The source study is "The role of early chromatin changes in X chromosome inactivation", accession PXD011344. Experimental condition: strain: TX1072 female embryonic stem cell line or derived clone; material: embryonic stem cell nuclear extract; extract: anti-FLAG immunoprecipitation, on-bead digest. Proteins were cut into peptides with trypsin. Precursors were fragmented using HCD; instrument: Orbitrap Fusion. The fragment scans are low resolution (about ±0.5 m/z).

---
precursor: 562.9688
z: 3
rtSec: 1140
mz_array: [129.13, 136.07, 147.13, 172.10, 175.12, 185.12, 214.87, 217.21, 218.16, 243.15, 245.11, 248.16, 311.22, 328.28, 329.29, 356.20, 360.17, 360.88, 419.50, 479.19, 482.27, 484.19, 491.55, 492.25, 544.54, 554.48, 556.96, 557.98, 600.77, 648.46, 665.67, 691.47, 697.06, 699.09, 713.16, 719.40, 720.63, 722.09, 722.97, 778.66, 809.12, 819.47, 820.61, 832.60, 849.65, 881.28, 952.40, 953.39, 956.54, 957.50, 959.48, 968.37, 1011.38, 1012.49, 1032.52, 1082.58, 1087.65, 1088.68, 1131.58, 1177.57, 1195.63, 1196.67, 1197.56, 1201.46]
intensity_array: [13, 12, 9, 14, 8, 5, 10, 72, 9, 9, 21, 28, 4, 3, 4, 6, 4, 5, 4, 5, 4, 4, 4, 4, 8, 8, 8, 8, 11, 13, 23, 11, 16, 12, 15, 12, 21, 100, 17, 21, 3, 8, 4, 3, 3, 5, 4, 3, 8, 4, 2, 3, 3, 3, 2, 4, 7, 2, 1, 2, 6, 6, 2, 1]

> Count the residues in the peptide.
14 amino acid residues.

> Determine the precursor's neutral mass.
Taking the proton mass 1.00728 off the m/z and then multiplying by 3 gives 1685.885 Da.

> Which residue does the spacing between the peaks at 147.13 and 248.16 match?
Observed 101.03, residue mass 101.05, matched to threonine (T).

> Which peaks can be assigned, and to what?
722.09 is y12++, 217.21 is a2+, 248.16 is y2+, 665.67 is y11++, 778.66 is y13++, 720.63 is b12++, 245.11 is b2+, 129.13 is y1-H2O+, 600.77 is y10++, 691.47 is y6+, 147.13 is y1+, 544.54 is y9++, 554.48 is b9-H2O++, 956.54 is y8+, 819.47 is y7+, 1087.65 is y9+, 1196.67 is b10+, 820.61 is y7+ 13C, 957.50 is y8+ 13C, 1088.68 is y9+ 13C, 1197.56 is b10+ 13C

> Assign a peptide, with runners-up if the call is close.
MILEIMHKEAKDTK
Match probability: 0.99

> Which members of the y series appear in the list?
y1, y2, y6, y7, y8, y9, y10, y11, y12 and y13.